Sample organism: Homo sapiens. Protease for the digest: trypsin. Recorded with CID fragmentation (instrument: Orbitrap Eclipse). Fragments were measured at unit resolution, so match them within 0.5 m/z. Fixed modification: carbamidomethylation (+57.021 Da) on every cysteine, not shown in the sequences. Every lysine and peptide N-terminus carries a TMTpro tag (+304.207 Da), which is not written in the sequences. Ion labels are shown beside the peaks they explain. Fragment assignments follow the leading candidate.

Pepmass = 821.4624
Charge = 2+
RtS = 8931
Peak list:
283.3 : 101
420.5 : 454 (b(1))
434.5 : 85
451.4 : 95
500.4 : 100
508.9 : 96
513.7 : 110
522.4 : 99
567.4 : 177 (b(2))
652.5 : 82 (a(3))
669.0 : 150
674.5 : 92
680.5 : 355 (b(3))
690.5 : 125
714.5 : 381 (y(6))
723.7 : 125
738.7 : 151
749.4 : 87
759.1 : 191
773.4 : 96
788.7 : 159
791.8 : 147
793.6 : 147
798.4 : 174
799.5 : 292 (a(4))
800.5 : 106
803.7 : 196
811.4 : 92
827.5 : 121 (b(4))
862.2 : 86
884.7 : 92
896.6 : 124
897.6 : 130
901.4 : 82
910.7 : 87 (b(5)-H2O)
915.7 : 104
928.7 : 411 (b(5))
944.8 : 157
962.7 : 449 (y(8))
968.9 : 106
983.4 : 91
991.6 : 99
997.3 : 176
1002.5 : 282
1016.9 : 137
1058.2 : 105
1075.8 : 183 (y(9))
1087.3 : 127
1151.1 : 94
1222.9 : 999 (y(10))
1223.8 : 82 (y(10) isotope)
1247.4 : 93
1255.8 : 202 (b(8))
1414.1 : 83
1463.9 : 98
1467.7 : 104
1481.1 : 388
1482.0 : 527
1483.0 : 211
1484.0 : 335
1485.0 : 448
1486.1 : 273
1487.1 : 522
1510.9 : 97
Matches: {"DFLFTPTEVLR": "secure, 99%"}
Modified residues: only the fixed ones
Elemental formula: C71[13C]7H121N15[15N]2O21
Calculated monoisotopic mass: 1640.9098 Da
Mass error: +0.2 ppm
Bonds covered: 6 of 10
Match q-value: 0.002
Protein's organism: Homo sapiens
Neutral mass: 1640.910 Da
Residues whose order the peaks leave open: P6-E8, V9-R11